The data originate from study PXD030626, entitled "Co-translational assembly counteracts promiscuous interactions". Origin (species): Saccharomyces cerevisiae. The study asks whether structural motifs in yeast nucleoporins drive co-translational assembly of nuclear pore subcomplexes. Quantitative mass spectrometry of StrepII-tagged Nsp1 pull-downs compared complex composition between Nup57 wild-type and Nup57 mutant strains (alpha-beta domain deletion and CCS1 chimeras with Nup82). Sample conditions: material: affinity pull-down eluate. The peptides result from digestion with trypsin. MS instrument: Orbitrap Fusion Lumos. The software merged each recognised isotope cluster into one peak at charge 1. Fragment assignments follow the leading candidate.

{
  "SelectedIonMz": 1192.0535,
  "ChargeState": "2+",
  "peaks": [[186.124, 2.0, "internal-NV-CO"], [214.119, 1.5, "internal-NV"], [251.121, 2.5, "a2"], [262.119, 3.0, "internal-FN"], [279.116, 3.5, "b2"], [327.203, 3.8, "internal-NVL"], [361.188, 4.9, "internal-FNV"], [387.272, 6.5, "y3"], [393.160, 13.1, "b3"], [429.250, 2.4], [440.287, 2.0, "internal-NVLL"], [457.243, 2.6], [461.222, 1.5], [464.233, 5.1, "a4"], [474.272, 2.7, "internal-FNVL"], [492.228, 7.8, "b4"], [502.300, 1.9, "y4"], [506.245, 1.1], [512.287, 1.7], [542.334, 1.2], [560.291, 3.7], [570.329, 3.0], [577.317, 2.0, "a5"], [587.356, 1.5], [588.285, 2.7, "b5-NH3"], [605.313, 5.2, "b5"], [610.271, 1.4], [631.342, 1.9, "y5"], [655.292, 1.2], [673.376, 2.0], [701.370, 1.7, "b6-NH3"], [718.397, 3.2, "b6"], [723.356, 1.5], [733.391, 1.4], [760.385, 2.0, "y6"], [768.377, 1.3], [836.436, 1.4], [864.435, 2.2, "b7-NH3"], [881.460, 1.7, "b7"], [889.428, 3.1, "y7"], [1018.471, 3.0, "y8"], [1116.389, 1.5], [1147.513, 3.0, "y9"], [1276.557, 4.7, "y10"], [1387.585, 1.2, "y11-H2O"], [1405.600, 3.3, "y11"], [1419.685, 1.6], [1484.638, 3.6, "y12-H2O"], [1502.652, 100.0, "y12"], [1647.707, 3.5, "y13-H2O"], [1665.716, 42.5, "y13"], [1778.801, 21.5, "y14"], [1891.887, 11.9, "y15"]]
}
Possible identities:
#1 MFNVLLYPEEEEEEEDVIR	firm
Modifications: none | Chemical formula: C105H159N23O38S | Monoisotopic mass: 2382.0937 Da | Error: -0.5 ppm | Explained intensity: 90% | Bond coverage: 15 of 18 | Source protein: UBA domain-containing protein RUP1 (RUP1, Q12242) | Species: Saccharomyces cerevisiae | Stretches of unproven order: M1-F2, V17-R19